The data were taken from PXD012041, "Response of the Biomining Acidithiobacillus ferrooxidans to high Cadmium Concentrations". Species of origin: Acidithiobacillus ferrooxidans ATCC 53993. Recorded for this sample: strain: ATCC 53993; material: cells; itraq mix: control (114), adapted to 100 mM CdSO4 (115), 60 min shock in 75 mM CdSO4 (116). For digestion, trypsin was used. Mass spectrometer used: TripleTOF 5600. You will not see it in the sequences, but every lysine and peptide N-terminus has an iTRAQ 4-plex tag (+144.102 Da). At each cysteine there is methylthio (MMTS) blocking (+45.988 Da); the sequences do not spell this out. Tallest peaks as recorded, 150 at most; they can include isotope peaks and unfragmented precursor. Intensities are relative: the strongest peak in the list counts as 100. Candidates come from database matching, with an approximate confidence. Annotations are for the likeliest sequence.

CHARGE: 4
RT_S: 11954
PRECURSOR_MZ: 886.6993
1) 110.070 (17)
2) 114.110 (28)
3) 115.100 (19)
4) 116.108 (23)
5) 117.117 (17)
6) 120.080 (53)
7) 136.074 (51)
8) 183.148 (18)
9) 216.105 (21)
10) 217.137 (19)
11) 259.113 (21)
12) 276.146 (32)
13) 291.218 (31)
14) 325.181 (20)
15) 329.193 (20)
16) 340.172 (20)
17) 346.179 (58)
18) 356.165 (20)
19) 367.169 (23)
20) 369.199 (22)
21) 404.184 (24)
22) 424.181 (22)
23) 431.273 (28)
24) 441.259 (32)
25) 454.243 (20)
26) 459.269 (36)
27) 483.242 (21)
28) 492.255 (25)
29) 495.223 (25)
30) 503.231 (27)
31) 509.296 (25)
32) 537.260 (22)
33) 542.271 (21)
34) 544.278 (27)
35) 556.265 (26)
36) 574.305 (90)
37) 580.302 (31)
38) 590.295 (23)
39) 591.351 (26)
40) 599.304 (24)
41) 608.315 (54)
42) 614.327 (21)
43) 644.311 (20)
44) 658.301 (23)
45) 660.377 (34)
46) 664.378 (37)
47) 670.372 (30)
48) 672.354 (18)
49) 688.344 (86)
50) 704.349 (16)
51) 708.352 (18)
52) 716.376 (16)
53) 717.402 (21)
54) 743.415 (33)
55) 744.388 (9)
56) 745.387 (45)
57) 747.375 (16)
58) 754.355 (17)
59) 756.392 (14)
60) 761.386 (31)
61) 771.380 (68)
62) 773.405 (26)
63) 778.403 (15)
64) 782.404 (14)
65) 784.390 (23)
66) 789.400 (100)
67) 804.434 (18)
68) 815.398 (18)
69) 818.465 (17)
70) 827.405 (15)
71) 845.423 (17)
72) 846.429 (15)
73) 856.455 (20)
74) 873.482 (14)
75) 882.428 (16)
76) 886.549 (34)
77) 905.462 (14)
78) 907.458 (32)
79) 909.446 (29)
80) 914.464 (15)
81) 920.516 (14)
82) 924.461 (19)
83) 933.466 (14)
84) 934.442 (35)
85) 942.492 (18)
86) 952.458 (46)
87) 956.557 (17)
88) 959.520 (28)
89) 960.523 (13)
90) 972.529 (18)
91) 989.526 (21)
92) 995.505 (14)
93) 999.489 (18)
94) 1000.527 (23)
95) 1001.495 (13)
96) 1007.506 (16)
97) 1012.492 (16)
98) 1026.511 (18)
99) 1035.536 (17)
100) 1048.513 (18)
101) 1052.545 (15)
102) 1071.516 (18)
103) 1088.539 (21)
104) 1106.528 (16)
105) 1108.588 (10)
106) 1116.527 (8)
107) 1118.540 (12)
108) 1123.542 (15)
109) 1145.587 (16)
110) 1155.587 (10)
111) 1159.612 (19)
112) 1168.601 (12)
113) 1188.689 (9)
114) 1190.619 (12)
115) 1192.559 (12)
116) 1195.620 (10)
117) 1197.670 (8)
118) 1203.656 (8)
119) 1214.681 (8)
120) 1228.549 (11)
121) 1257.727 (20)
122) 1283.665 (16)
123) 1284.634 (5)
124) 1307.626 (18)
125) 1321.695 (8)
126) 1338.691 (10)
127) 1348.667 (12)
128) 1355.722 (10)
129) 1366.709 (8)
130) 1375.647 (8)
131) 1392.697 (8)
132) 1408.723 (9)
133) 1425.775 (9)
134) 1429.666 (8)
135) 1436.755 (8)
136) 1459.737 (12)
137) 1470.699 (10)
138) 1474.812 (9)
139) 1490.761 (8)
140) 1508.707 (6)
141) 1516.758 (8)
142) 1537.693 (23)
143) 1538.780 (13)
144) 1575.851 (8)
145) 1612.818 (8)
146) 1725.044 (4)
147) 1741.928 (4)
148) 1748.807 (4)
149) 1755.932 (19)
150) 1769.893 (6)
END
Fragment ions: y(8) = 907.458, y(10) = 1106.528, y(17)^2 = 934.442, y(21)^2 = 1145.587, y(25)^2 = 1392.697, b(7) = 873.482, b(20)^2 = 1155.587, b(22)^2 = 1283.665, y(6)-H2O^2 = 367.169, y(10)-H2O = 1088.539, y(12)-H2O^2 = 644.311, b(7)-NH3 = 856.455, b(24)-H2O^2 = 1338.691, prec-NH3^4 = 882.428, H immonium = 110.070, F immonium = 120.080, Y immonium = 136.074, reporter ion = 114.110, reporter ion = 116.108, reporter ion = 117.117
Proposed peptide: SIAETNLYAFDPPLAPHWAAQQAGVTM[Oxidation]DRGR
Estimated confidence: 20%
Other possibilities: M[Oxidation]DARIETLFLMTSDQHTFLSSSLVREISR (confidence 15%)
Observed mass: 3542.768 Da